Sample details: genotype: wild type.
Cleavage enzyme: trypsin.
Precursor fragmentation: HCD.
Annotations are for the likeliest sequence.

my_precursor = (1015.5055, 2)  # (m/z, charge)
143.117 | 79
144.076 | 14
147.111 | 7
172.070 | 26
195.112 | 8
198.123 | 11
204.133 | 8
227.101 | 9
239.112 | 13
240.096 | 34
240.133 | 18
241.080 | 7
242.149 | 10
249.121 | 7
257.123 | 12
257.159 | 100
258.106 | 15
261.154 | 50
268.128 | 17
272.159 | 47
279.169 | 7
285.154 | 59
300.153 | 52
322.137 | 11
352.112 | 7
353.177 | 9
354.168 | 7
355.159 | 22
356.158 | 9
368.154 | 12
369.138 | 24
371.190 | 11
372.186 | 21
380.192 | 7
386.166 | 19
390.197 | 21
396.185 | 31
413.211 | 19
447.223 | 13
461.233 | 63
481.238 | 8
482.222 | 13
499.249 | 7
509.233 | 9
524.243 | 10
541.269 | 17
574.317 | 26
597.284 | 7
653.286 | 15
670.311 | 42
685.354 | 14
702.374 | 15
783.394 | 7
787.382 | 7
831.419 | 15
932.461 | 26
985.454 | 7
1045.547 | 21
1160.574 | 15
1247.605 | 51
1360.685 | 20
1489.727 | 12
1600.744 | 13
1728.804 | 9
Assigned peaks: y1 at 147.111; y2 at 204.133; y3 at 261.154; y4 at 390.197; y5 at 461.233; y6 at 574.317; y7 at 702.374; y8 at 831.419; y9 at 932.461; y10 at 1045.547; y11 at 1160.574; y12 at 1247.605; y13 at 1360.685; y14 at 1489.727; b1 at 172.070; b2 at 285.154; b3 at 413.211; b4 at 541.269; b5 at 670.311; b6 at 783.394; b8 at 985.454; y4-H2O at 372.186; y7-NH3 at 685.354; y16-NH3 at 1728.804; b2-NH3 at 268.128; b3-NH3 at 396.185; b4-NH3 at 524.243; b5-NH3 at 653.286; a1 at 144.076; a2 at 257.159; internal-QE-H2O at 240.096; internal-LQ at 242.149; internal-QQ at 257.123; internal-QE at 258.106; internal-QEI-H2O at 353.177; internal-QQE-H2O at 368.154; internal-QEI at 371.190; internal-QQE at 386.166; internal-LQQE at 499.249
ID: [Carbamidomethyl]-NLQQEISDLTEQIAEGGK - 65%
Precursor neutral mass: 2028.996 Da